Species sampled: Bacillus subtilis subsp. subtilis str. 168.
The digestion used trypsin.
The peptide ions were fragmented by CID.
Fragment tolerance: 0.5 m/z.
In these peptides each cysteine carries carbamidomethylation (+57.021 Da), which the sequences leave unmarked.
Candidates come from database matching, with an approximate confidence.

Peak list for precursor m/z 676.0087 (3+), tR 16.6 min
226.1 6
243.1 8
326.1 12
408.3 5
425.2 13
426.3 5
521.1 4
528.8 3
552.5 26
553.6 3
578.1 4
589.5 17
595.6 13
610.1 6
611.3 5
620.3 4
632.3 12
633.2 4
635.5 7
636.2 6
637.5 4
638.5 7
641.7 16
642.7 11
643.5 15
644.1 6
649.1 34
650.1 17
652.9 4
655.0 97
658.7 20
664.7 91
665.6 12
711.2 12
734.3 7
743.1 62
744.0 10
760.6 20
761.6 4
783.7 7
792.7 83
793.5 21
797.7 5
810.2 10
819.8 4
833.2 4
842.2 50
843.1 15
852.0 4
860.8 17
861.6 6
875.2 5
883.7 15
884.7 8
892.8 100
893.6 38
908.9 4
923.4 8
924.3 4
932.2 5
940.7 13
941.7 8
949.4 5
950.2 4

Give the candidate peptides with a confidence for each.
NQTVVHEDNAAIRGM(ox)INK (0.99)

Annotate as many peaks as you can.
892.8 y16++ | 792.7 y14++ | 743.1 y13++ | 842.2 y15++ | 552.5 y10++ | 589.5 b16+++ or y16-H2O+++ | 883.7 b16++ or y16-H2O++ | 595.6 y16+++ | 940.7 b17++ | 425.2 b4-H2O | 326.1 b3-H2O | 923.4 b8 | 226.1 b2-NH3 | 426.3 b4-H2O 13C | 924.3 b8 13C

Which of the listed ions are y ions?
y10, y13, y14, y15 and y16.